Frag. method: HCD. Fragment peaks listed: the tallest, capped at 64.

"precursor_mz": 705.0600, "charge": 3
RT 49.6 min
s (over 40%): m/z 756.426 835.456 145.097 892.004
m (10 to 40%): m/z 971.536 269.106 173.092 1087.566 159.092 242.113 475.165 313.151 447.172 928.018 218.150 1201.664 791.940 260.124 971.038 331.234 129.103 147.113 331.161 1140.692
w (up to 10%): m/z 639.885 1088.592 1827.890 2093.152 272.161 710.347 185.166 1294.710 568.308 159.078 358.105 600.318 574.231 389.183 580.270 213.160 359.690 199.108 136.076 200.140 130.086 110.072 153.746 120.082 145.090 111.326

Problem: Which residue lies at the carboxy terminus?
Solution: That is lysine (K).

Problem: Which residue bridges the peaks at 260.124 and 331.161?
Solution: The step is 71.037; alanine (A) has residue mass 71.037 and matches it.

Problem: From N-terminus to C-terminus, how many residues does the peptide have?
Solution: Length: 21 residues.

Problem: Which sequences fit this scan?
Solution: TASALSAPTLLGDERDAILAK
ID confidence: 0.90

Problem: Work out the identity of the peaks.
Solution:
  147.11 y1
  218.15 y2
  331.23 y3
  1087.57 y10
  756.43 y14 2+
  791.94 y15 2+
  835.46 y16 2+
  892.00 y17 2+
  971.04 y19 2+
  173.09 b2
  260.12 b3
  331.16 b4
  129.10 y1-H2O
  130.09 y1-NH3
  200.14 y2-H2O
  242.11 b3-H2O
  313.15 b4-H2O
  145.10 a2
  159.08 AS internal
  199.11 PT internal
  272.16 SAL internal